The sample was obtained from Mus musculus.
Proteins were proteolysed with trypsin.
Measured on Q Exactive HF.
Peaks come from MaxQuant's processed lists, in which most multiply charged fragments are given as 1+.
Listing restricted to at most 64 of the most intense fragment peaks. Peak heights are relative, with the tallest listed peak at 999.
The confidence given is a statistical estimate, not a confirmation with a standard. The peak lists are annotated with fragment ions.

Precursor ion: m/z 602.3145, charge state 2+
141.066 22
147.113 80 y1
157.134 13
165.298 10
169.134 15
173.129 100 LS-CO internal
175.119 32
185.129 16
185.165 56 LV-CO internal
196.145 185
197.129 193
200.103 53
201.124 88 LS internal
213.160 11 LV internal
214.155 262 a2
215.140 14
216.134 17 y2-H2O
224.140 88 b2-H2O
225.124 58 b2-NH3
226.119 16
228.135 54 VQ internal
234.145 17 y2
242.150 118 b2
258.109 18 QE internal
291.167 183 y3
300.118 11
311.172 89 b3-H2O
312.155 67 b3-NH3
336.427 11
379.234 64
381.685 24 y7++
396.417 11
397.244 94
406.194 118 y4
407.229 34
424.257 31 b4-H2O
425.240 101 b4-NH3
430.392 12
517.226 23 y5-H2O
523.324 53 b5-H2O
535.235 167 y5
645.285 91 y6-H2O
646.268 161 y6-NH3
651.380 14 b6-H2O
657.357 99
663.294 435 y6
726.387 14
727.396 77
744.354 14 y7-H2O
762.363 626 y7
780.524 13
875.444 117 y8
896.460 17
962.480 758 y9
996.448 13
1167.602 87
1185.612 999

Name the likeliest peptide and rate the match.
QLSLVQEDGSK (confidence 99%)

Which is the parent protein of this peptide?
Condensin-2 complex subunit H2 (Ncaph2, Q8BSP2), residues 93 to 103.